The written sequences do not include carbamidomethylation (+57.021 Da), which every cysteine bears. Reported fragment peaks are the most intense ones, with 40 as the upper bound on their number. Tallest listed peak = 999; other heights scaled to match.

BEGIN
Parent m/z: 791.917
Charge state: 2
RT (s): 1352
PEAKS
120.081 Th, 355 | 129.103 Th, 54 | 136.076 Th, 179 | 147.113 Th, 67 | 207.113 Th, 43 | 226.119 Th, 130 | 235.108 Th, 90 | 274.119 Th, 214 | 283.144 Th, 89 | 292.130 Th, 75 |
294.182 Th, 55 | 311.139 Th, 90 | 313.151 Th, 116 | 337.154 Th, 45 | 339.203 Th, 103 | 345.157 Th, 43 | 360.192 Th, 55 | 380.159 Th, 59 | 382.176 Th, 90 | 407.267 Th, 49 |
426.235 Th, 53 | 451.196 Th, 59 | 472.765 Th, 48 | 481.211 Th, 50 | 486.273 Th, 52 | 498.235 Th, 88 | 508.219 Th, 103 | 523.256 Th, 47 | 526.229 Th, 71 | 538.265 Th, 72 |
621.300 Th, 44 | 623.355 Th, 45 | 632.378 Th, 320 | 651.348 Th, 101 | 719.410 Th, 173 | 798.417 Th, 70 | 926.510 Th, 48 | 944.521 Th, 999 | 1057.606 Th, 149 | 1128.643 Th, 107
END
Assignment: GSFYALPQSPQLFK (secure)
Mods: none; Molecular formula: C76H111N17O20; Calculated mass: 1581.8191 Da; Protein match: Aspartate--tRNA ligase (aspS, Q9KSU0); Organism: Vibrio cholerae; Neutral mass: 1581.819 Da; Residues whose order the peaks leave open: G1-F3, P7-Q8, P10-Q11
Peak annotations: 944.521 = y8, 120.081 = F immonium, 632.378 = y5, 274.119 = b3-H2O, 136.076 = Y immonium, 719.410 = y6, 1057.606 = y9, 226.119 = PQ internal, 313.151 = PQS internal, 1128.643 = y10, 508.219 = b5-H2O, 339.203 = LPQ internal, 651.348 = PQSPQL internal, 311.139 = FY internal, 382.176 = FYA internal, 235.108 = SF internal, 283.144 = FY-CO internal, 498.235 = a5, 292.130 = b3, 538.265 = PQSPQ internal, 526.229 = b5, 147.113 = y1, 294.182 = y2, 129.103 = y1-H2O, 426.235 = LPQS internal, 486.273 = PQLF internal, 407.267 = y3, 472.765 = y8 2+, 926.510 = y8-H2O, 621.300 = b6-H2O, 207.113 = SF-CO internal

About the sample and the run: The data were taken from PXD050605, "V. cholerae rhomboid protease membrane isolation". Species of origin: Vibrio cholerae O1 biovar El Tor str. N16961. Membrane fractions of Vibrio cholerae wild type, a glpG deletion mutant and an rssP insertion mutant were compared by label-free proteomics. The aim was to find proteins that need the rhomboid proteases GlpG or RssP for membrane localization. Sample conditions: strain: N16961; material: membrane fraction; fraction: gel band 10. The proteins were cleaved with trypsin. Spectra were acquired on Orbitrap Fusion Lumos.